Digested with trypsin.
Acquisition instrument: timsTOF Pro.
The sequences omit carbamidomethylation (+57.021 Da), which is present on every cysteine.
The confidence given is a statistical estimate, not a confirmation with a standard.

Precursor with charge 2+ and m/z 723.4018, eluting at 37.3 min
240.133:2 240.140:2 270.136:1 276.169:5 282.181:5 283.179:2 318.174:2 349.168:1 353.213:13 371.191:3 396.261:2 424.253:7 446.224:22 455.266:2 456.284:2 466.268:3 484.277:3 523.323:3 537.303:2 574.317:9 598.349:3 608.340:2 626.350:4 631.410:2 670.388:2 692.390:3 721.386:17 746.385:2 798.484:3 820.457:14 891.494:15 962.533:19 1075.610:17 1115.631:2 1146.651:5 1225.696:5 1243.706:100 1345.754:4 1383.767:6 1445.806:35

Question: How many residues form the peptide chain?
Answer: Length: 14 residues.

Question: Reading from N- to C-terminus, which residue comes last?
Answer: Lysine (K)

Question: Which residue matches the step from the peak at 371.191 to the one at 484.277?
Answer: The two peaks differ by 113.086; this matches leucine or isoleucine (L/I), residue mass 113.084.

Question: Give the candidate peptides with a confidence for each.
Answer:
#1 TTPALAAVFKPSDK, very strong

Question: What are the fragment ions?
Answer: {"349.168": "y3", "446.224": "y4", "574.317": "y5", "721.386": "y6", "820.457": "y7", "891.494": "y8", "962.533": "y9", "1075.610": "y10", "1146.651": "y11", "1243.706": "y12", "371.191": "b4", "484.277": "b5", "626.350": "b7", "1225.696": "y12-18", "466.268": "b5-18", "537.303": "b6-18", "608.340": "b7-18", "456.284": "a5", "1445.806": "precursor", "276.169": "int(FK)", "282.181": "int(PAL)", "424.253": "int(PALAA)", "523.323": "int(PALAAV)"}

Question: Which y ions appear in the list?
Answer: y3, y4, y5, y6, y7, y8, y9, y10, y11 and y12.

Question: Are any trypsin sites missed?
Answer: Zero missed sites.